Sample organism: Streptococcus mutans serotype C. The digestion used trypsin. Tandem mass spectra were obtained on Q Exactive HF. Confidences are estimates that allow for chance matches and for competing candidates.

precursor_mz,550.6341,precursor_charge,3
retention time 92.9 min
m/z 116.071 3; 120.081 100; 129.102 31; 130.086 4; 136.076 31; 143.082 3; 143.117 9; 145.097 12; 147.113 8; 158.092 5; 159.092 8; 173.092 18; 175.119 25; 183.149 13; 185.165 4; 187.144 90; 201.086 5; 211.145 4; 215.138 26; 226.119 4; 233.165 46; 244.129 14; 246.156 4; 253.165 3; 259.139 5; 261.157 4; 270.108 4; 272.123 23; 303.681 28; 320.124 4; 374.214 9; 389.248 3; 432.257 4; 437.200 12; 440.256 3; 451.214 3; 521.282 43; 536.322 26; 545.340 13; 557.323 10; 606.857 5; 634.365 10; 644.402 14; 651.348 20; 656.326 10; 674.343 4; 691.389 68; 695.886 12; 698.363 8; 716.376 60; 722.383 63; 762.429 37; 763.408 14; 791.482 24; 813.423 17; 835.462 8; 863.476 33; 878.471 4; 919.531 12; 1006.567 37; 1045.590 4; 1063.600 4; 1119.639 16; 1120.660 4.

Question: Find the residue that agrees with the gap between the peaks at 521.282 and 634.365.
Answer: The separation is 113.083, consistent with leucine or isoleucine (L/I) at residue mass 113.084.

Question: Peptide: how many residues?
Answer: The peptide has 16 residues.

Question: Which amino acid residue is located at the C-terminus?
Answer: Arginine, R.

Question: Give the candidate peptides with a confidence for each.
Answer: TITAAESLTAGLFQAR
Confidence: 99%
Other possibilities: none close

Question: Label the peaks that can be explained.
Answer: 175.119 = y1; 246.156 = y2; 374.214 = y3; 521.282 = y4; 634.365 = y5; 691.389 = y6; 762.429 = y7; 863.476 = y8; 1063.600 = y10; 215.138 = b2; 674.343 = b7; 158.092 = y1-NH3; 1045.590 = y10-H2O; 440.256 = b5-H2O; 656.326 = b7-H2O; 187.144 = a2; 143.082 = internal AA; 145.097 = internal TA-CO; 173.092 = internal TA; 201.086 = internal AE; 226.119 = internal TAA-H2O; 233.165 = internal LF-CO; 244.129 = internal TAA; 261.157 = internal LF; 272.123 = internal AAE; 120.081 = imm(F)

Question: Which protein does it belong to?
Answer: Putative competence-damage inducible protein (cinA, Q8DRX2), residues 274 to 289.

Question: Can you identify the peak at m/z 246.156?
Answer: mz=246.156; ion=y2; description=the last 2 residues (AR), charge 1+